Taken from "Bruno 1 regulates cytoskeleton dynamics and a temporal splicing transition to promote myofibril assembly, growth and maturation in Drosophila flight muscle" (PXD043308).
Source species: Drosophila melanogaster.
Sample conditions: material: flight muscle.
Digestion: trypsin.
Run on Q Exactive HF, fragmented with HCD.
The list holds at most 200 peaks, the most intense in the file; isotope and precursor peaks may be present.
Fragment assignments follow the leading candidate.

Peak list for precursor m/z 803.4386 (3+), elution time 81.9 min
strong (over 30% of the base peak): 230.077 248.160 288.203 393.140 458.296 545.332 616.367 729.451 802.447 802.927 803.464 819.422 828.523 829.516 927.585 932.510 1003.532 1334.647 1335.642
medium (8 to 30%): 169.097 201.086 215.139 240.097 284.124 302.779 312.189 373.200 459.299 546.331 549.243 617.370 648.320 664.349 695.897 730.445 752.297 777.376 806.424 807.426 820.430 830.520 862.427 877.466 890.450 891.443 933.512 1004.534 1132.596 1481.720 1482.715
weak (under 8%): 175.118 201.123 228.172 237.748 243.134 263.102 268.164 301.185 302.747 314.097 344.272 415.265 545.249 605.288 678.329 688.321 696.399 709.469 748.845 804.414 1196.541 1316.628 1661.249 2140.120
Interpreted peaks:
m/z 248.160: y2 +TK
m/z 458.296: y4 +PL
m/z 545.332: y5 +S
m/z 616.367: y6 +A
m/z 729.451: y7 +I
m/z 828.523: y8 +V
m/z 927.585: y9 +V
m/z 228.172: b2 +KV
m/z 605.288: b5 +DFD
m/z 819.422: b7 +TL
m/z 932.510: b8 +L
m/z 1003.532: b9 +A
m/z 1132.596: b10 +E
m/z 1334.647: b12 +SD
m/z 1481.720: b13 +F
m/z 688.321: b6-H2O
m/z 1316.628: b12-H2O
m/z 201.086: internal-AE
m/z 215.139: internal-TL
m/z 263.102: internal-DF
m/z 312.189: internal-PLT
m/z 459.299: internal-FVVI
m/z 546.331: y5 13C
m/z 617.370: y6 13C
m/z 820.430: b7 13C
m/z 933.512: b8 13C
m/z 1004.534: b9 13C
m/z 1335.642: b12 13C
m/z 1482.715: b13 13C
Best hit: KVDFDTLLAESDFVVIASPLTK (99%)
Modifications: none; Calculated monoisotopic mass: 2407.2886 Da; Error: +2.2 ppm; Intensity explained: 56%; Bonds covered: 14 of 21; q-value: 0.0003; Residues whose order the peaks leave open: K1-V2, D3-D5, T6-L7, S11-D12, P19-L20, T21-K22